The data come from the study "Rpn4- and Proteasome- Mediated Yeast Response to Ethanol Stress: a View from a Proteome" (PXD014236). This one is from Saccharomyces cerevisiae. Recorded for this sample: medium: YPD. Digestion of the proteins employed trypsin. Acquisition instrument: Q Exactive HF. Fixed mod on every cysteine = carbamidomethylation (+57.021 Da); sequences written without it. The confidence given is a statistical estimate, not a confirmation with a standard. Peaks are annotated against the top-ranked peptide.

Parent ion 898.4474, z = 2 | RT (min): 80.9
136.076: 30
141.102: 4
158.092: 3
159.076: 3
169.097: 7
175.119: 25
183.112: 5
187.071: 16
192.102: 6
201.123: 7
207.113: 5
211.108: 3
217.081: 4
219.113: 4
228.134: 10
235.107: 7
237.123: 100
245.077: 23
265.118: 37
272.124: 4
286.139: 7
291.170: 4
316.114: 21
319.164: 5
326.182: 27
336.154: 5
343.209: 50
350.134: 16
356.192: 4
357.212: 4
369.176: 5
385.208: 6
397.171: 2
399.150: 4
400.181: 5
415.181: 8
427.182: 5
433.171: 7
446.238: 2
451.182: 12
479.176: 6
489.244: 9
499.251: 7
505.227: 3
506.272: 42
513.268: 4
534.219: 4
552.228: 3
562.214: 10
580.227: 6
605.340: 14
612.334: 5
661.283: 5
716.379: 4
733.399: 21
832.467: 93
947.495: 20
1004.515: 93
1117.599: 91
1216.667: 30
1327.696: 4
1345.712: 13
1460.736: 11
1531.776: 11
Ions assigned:
y1 +R 175.119
y3 +PA 343.209
y4 +Y 506.272
y5 +V 605.340
y6 +Q 733.399
y7 +V 832.467
y8 +D 947.495
y9 +G 1004.515
y10 +L 1117.599
y11 +V 1216.667
y12 +E 1345.712
y13 +D 1460.736
y14 +A 1531.776
b2 +TY 265.118
b3 +A 336.154
b4 +D 451.182
b5 +E 580.227
y1-NH3 158.092
y3-NH3 326.182
y4-NH3 489.244
y6-NH3 716.379
y12-H2O 1327.696
b4-H2O 433.171
b5-H2O 562.214
b6-H2O 661.283
a2 237.123
a5 552.228
internal-PA-CO 141.102
internal-AD-CO 159.076
internal-PA 169.097
internal-AD 187.071
internal-YA-CO 207.113
internal-DE-CO 217.081
internal-VQ 228.134
internal-YA 235.107
internal-DE 245.077
internal-GDV 272.124
internal-LGD 286.139
internal-ADE 316.114
internal-YAD 350.134
internal-VLGD 385.208
internal-GDVQ 400.181
internal-ADEV 415.181
internal-YADE 479.176
Y immonium 136.076
Suggested sequence: TYADEVLGDVQVYPAR
Estimated probability: 99%
Competing matches: n/a
Mods: none
Calculated monoisotopic mass: 1794.8788 Da
Precursor mass error: +0.8 ppm
Cleavages seen: 13 of 15
Source protein: Elongation factor 2 (EFT1, P32324)
Taxon: Saccharomyces cerevisiae
Cleavage: one end was not made by the enzyme
Stretches of unproven order: T1-Y2, P14-A15